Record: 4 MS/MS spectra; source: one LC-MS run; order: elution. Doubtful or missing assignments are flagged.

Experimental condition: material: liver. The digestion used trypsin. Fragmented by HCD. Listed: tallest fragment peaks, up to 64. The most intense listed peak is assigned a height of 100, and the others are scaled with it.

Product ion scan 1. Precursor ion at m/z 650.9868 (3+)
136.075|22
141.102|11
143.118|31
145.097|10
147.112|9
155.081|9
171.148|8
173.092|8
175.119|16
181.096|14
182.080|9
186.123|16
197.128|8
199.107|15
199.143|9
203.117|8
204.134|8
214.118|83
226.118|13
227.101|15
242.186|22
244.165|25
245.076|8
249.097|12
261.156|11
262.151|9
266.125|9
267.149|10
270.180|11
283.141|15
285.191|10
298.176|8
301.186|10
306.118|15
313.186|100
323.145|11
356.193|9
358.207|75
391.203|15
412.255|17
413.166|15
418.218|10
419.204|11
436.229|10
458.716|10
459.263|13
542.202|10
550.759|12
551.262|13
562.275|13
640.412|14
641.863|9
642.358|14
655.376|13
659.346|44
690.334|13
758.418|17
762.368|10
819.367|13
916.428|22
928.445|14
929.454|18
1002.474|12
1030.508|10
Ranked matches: {"ATQAIHVGQEPEQWNSR": "probable, 90%"}
Fragment matches: 175.12 [y1] | 262.15 [y2] | 562.28 [y4] | 690.33 [y5] | 819.37 [y6] | 916.43 [y7] | 458.72 [y7 2+] | 173.09 [b2] | 155.08 [b2-H2O] | 283.14 [b3-H2O] | 145.10 [a2]

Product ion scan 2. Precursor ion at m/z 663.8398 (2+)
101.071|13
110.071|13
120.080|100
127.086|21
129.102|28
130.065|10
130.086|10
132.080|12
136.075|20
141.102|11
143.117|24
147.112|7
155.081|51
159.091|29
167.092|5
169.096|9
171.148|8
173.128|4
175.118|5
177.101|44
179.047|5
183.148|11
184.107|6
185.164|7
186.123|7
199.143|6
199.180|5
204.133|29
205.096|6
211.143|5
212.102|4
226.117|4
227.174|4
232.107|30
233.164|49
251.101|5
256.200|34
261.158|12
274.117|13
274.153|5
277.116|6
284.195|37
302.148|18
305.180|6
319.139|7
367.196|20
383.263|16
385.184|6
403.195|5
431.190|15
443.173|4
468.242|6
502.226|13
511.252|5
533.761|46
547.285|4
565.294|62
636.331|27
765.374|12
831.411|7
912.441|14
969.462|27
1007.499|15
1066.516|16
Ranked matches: no confident match

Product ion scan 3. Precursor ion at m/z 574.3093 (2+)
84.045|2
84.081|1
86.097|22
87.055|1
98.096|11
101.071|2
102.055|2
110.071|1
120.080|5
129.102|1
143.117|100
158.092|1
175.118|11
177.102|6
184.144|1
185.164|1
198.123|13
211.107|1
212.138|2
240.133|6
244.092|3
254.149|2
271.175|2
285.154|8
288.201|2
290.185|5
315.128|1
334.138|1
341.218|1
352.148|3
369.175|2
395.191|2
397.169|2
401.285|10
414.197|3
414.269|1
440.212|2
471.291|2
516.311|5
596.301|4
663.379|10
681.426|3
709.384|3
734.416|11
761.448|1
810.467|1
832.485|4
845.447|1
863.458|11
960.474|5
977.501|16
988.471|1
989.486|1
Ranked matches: {"[+57.0215]-INEAFDLLR": "probable, 85%"}
Fragment matches: 175.12 [y1] | 288.20 [y2] | 401.29 [y3] | 516.31 [y4] | 663.38 [y5] | 734.42 [y6] | 863.46 [y7] | 977.50 [y8] | 285.15 [b2] | 414.20 [b3] | 158.09 [y1-NH3] | 271.18 [y2-NH3] | 845.45 [y7-H2O] | 960.47 [y8-NH3] | 397.17 [b3-NH3] | 143.12 [a1] | 244.09 [int. NE] | 315.13 [int. NEA] | 334.14 [int. AFD] | 84.05 [immonium E-H2O] | 86.10 [immonium L/I] | 87.06 [immonium N] | 102.06 [immonium E] | 120.08 [immonium F]

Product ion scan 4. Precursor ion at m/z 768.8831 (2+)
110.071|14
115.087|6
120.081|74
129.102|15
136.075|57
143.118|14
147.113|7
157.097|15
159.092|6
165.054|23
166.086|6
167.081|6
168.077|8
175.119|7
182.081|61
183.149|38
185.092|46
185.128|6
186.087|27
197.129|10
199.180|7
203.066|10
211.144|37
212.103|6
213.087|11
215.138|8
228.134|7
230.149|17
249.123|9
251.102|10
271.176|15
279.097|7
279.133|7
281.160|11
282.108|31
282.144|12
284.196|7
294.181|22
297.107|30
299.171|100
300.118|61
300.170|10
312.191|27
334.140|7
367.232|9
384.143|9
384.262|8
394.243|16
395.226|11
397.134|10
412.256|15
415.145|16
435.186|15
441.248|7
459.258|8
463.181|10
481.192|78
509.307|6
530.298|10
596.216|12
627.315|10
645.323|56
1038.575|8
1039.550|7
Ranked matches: {"QGLLPLTFADPSDY": "secure, 99%"}
Fragment matches: 182.08 [y1] | 297.11 [y2] | 384.14 [y3] | 481.19 [y4] | 596.22 [y5] | 186.09 [b2] | 299.17 [b3] | 412.26 [b4] | 509.31 [b5] | 279.10 [y2-H2O] | 463.18 [y4-H2O] | 168.08 [b2-H2O] | 281.16 [b3-H2O] | 282.14 [b3-NH3] | 394.24 [b4-H2O] | 395.23 [b4-NH3] | 1039.55 [b10-NH3] | 271.18 [a3] | 384.26 [a4] | 157.10 [int. PS-CO] | 167.08 [int. PS-H2O] | 183.15 [int. LP-CO] | 185.09 [int. PS] | 197.13 [int. LT-H2O] | 203.07 [int. SD] | 211.14 [int. LP] | 213.09 [int. DP] | 215.14 [int. LT] | 249.12 [int. TF] | 282.11 [int. DPS-H2O] | 284.20 [int. GLL] | 294.18 [int. PLT-H2O] | 300.12 [int. DPS] | 312.19 [int. PLT] | 334.14 [int. FAD] | 415.15 [int. DPSD] | 435.19 [int. TFAD] | 459.26 [int. PLTF] | 530.30 [int. PLTFA] | 645.32 [int. PLTFAD] | 120.08 [immonium F] | 136.08 [immonium Y]